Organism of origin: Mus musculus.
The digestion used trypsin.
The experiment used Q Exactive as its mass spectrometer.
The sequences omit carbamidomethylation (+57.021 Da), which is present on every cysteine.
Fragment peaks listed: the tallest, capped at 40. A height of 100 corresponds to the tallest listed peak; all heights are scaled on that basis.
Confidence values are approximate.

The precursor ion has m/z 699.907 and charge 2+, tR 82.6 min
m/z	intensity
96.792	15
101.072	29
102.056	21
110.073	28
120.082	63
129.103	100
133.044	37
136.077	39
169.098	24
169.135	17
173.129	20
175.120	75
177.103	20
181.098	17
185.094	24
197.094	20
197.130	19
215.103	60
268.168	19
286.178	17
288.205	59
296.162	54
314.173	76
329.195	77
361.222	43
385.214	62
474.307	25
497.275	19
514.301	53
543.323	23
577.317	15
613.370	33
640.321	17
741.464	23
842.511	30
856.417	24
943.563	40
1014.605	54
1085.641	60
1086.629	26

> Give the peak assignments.
175.120 y_1+
288.205 y_2+
514.301 y_4+
613.370 y_5+
741.464 y_6+
842.511 y_7+
943.563 y_8+
1014.605 y_9+
1085.641 y_10+
543.323 y_10++
215.103 b_2+
314.173 b_3+
385.214 b_4+
497.275 y_4-NH3+
197.094 b_2-H2O+
296.162 b_3-H2O+
286.178 a_3+
169.135 int(VP-CO)
197.130 int(VP)
102.056 imm E

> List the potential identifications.
(+42.01)-ATVAATTKVPEIR, 99%

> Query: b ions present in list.
b2, b3 and b4.

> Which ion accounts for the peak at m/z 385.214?
m/z 385.214 is due to b_4+, that is, the first 4 residues (ATVA), charge 1+.

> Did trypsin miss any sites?
Missed sites: 1, after K8.

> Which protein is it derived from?
RuvB-like 2 (Ruvbl2, Q9WTM5), residues 2 to 14.